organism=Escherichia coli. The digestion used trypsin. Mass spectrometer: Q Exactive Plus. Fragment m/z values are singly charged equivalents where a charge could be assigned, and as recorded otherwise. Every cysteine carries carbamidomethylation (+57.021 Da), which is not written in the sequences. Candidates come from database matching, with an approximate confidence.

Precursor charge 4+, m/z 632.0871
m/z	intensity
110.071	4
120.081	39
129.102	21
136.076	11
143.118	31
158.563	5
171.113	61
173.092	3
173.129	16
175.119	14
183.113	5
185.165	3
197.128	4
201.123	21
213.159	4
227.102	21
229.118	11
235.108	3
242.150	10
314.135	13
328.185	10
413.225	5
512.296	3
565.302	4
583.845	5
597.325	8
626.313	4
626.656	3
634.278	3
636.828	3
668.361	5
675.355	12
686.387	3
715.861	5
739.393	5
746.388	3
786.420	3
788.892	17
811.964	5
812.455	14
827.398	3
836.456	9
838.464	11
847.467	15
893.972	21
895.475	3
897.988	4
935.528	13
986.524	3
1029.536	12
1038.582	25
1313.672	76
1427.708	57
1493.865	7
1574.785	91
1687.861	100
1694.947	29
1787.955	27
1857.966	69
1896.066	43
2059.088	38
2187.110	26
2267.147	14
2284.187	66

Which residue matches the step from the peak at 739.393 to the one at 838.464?
The residue matching the gap of 99.071 is valine (V), residue mass 99.068.

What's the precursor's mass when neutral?
It is 2524.319 Da, since (m/z − 1.00728) × 4 gives that value.

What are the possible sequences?
VAAPESLAVLFNPARNEAYVTHR 0.99

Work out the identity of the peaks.
110.071 Imm-H, 120.081 Imm-F, 136.076 Imm-Y, 143.118 a2, 171.113 b2, 173.129 internal-SL-CO, 175.119 y1, 183.113 internal-SL-H2O, 185.165 internal-VL-CO, 201.123 internal-SL, 213.159 internal-VL, 227.102 internal-PE, 235.108 internal-AY, 242.150 b3, 314.135 internal-PES, 413.225 y3, 512.296 y4, 597.325 internal-PESLAV, 668.361 b7, 675.355 y5, 739.393 b8, 746.388 y6, 838.464 b9, 893.972 y15^2, 1029.536 y18^2, 1313.672 y11, 1427.708 y12, 1574.785 y13, 1687.861 y14, 1857.966 y16, 2187.110 y19, 2267.147 y20-NH3, 2284.187 y20